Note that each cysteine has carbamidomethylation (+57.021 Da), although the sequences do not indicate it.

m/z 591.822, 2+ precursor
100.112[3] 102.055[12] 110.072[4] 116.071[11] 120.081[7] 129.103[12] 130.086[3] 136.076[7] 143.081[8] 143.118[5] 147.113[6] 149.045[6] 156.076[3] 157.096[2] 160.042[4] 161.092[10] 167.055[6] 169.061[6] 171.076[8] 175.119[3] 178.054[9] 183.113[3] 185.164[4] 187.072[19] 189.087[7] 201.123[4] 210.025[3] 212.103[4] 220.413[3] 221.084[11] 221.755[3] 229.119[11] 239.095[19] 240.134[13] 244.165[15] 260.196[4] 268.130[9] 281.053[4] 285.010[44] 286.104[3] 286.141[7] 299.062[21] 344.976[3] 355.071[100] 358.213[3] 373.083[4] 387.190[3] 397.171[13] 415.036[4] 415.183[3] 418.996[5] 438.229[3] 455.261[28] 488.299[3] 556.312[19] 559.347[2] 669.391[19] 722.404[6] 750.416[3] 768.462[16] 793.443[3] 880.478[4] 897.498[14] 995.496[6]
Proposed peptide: EGVEVITPNPK (confidence 99%)
Mods: none | Elemental formula: C52H87N13O18 | Calculated mass: 1181.6292 Da | Bonds covered: 9 of 10 | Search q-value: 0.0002
Assignments: [(147.113, "y(1)"), (244.165, "y(2)"), (358.213, "y(3)"), (455.261, "y(4)"), (556.312, "y(5)"), (669.391, "y(6)"), (768.462, "y(7)"), (897.498, "y(8)"), (187.072, "b(2)"), (286.141, "b(3)"), (415.183, "b(4)"), (129.103, "y(1)-H2O"), (130.086, "y(1)-NH3"), (438.229, "y(4)-NH3"), (880.478, "y(8)-NH3"), (169.061, "b(2)-H2O"), (268.130, "b(3)-H2O"), (397.171, "b(4)-H2O"), (102.055, "a(1)"), (387.190, "a(4)")]

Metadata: Proteins were digested with trypsin. Spectrometer: Orbitrap Fusion. Processing: isotope clusters collapsed and converted to charge 1; other peaks left as measured.